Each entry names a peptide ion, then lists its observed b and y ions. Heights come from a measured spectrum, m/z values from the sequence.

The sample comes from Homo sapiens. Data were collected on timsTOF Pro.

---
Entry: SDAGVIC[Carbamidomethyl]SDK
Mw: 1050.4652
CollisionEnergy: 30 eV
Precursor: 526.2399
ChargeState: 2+
moz: [203.066,509.202,622.286,721.355,778.376,849.413]
relInt: [100.00,51.03,10.10,45.46,82.81,71.73]
assignment: ["b2","y4","y5","y6","y7","y8"]

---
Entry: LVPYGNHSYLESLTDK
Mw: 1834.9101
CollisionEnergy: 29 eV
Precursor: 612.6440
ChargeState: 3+
moz: [476.271,563.304,682.328,692.346,763.860,805.430,812.386,968.494,1055.526]
relInt: [100.00,87.99,76.81,66.41,98.39,70.41,75.20,79.20,48.80]
assignment: ["y4","y5","y12 2+","y6","y13 2+","y7","y14 2+","y8","y9"]

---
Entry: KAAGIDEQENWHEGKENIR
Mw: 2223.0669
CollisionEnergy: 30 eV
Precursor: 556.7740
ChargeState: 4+
moz: [328.198,402.246,531.289,556.309,641.818,659.383,706.339,716.405,834.890,845.448]
relInt: [85.99,100.00,85.06,62.60,97.22,92.53,92.53,78.52,68.21,86.91]
assignment: ["b4","y3","y4","b6","y10 2+","y5","y11 2+","y6","y13 2+","y7"]

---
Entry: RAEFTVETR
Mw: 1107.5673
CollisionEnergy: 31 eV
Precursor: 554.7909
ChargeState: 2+
moz: [276.167,357.188,405.209,504.257,504.278,605.304,605.325,704.373,752.394,833.415,881.436,934.463,952.473]
relInt: [29.71,8.28,10.02,22.03,10.84,32.28,17.37,22.50,42.53,100.00,15.27,10.49,48.14]
assignment: ["y2","b3","y3","b4","y4","b5","y5","b6","y6","b7","y7","b8","y8"]

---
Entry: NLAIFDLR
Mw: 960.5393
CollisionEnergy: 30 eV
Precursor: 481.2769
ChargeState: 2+
moz: [288.203,299.171,403.230,550.298,663.382,734.420,847.504]
relInt: [33.33,28.22,39.45,36.40,35.38,100.00,18.03]
assignment: ["y2","b3","y3","y4","y5","y6","y7"]

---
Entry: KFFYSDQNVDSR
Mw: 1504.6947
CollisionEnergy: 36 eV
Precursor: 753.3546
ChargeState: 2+
moz: [262.151,423.239,586.302,590.289,673.334,718.348,788.361,833.375,920.407,1083.470,1230.539,1244.558,1377.607]
relInt: [77.05,77.05,77.05,63.92,100.00,61.47,30.32,37.70,37.70,85.25,49.17,59.03,51.66]
assignment: ["y2","b3","b4","y5","b5","y6","b6","y7","y8","y9","y10","b10","y11"]

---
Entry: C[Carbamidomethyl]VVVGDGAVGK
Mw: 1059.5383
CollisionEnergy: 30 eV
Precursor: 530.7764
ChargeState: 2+
moz: [260.106,303.203,359.175,374.240,431.261,458.243,546.288,603.310,630.292,702.378,801.446,857.419,900.515]
relInt: [59.33,44.31,31.35,16.32,26.95,10.88,28.49,100.00,31.08,84.18,66.60,36.79,18.14]
assignment: ["b2","y3","b3","y4","y5","b4","y6","y7","b6","y8","y9","b9","y10"]

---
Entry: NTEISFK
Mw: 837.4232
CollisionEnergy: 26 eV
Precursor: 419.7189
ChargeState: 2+
moz: [294.181,345.140,381.213,494.297,623.340,724.388]
relInt: [63.28,100.00,56.10,55.08,59.18,89.79]
assignment: ["y2","b3","y3","y4","y5","y6"]

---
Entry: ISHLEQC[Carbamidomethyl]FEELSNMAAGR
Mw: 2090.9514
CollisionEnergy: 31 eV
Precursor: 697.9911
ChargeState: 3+
moz: [338.182,354.687,374.215,434.703,451.266,474.732,505.255,508.237,572.758,580.309,619.298,637.280,706.330,708.367,737.338,819.414,868.398,946.425,948.457,1015.467,1077.499,1144.509,1224.568,1273.552]
relInt: [51.27,80.76,66.02,75.63,55.76,46.80,78.86,81.40,100.00,65.38,49.37,37.82,66.02,51.27,78.22,43.58,48.07,88.48,63.48,36.55,36.55,48.07,41.02,37.82]
assignment: ["b3","b6 2+","y4","b7 2+","b4","y9 2+","y5","b8 2+","b9 2+","b5","y6","b10 2+","y7","b6","b12 2+","y8","b7","y16 2+","y9","b8","y10","b9","y11","b10"]

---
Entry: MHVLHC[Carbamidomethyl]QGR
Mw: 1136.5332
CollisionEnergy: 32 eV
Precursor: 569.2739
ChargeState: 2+
moz: [368.175,657.289,770.373,869.441,1006.500]
relInt: [72.66,59.57,100.00,42.63,35.52]
assignment: ["b3","y5","y6","y7","y8"]

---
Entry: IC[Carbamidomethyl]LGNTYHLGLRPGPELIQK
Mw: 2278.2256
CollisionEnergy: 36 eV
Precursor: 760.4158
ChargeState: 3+
moz: [274.122,387.206,444.228,660.904,699.869,729.433,810.965,861.489,881.509,889.954,946.496,947.021,1003.563,1037.610,1067.067,1083.578,1207.716]
relInt: [76.42,64.36,52.88,75.15,50.98,71.34,60.50,52.88,43.95,36.30,57.32,59.23,100.00,40.77,47.14,57.32,85.35]
assignment: ["b2","b3","b4","y12 2+","b12 2+","y13 2+","y14 2+","y15 2+","y8","b16 2+","b17 2+","y17 2+","y18 2+","y9","b19 2+","y19 2+","y11"]

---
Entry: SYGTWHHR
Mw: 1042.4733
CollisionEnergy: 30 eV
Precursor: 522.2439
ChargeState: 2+
moz: [308.124,449.237,635.316,732.310,736.364,793.385,956.449]
relInt: [77.00,99.22,69.82,77.00,32.54,100.00,34.13]
assignment: ["b3","y3","y4","b6","y5","y6","y7"]

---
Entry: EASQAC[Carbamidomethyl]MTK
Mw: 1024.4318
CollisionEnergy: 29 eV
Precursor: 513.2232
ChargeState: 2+
moz: [379.201,539.232,610.269,738.327,825.359,879.333,896.396]
relInt: [45.95,100.00,59.47,31.76,88.53,19.59,65.53]
assignment: ["y3","y4","y5","y6","y7","b8","y8"]